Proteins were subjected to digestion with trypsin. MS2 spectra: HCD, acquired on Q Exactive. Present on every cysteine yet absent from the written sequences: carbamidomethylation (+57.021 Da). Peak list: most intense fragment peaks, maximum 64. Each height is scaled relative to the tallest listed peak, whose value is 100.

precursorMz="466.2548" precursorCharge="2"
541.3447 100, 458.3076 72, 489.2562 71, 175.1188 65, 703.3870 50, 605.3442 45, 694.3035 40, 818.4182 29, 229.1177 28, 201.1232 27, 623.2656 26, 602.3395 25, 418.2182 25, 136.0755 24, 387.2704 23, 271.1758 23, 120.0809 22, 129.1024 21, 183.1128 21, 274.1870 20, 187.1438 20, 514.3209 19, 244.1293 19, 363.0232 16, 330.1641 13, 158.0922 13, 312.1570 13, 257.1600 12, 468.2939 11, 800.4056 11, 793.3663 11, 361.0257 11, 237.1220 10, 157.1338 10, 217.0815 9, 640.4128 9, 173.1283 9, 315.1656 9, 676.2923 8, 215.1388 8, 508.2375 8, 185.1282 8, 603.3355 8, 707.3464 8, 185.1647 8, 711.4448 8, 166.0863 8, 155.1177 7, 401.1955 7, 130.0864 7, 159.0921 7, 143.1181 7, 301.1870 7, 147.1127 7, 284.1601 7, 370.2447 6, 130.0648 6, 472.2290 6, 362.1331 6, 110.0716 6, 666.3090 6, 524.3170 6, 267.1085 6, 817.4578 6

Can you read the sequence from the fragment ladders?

A neutral mass of 930.495 Da follows from the precursor at m/z 466.2548 with charge 2+.

y ions, from the C-terminus, starting at water plus a proton (19.018):
y1 175.1188: +156.1010 = R
y3 418.2182: +243.0994 = possibly D + Q, or E + N, or G + W
y4 489.2562: +71.0380 = A
y5 602.3395: +113.0833 = L/I
y6 703.3870: +101.0475 = T
y7 818.4182: +115.0312 = D
End of the y ladder to MH+: 113.08 = L/I

b ladder, read from the N-terminal end, beginning with a proton (1.007):
b2 229.1177: +228.1104 = possibly D + L/I, or E + V, or M + P
b3 330.1641: +101.0464 = T

That gives LDTLA[gap 243.0994]R; these steps do not settle the rest. Any L could be I.

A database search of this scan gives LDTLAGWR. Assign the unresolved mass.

243.0994: GW, 243.101 by calculation
Calculated mass 930.492 Da; observed 930.495 Da.

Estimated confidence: confident, 99%
Peaks accounted for: 489.2562 -> y4 | 175.1188 -> y1 | 703.3870 -> y6 | 818.4182 -> y7 | 229.1177 -> b2 | 201.1232 -> a2 | 602.3395 -> y5 | 418.2182 -> y3 | 330.1641 -> b3 | 158.0922 -> y1-NH3 | 312.1570 -> b3-H2O | 800.4056 -> y7-H2O | 401.1955 -> y3-NH3 | 159.0921 -> imm(W) | 472.2290 -> y4-NH3